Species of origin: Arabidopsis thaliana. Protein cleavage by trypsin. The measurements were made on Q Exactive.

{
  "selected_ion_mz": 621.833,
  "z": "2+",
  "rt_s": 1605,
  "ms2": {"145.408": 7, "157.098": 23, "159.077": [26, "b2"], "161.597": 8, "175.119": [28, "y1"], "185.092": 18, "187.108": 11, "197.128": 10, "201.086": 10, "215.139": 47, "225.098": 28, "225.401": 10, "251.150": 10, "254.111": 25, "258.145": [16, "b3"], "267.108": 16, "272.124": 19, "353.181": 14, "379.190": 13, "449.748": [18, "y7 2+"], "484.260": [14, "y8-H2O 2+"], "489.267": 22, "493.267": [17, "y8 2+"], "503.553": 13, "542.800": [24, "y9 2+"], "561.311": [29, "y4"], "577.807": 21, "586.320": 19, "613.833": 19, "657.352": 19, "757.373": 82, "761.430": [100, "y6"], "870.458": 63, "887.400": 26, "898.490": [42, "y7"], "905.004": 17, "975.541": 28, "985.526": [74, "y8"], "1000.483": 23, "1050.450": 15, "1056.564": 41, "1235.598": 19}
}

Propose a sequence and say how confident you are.
SAVSHSIIWSR - 99%

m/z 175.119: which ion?
Assignment for m/z 175.119: y1, i.e. the last residue (R), charge 1+.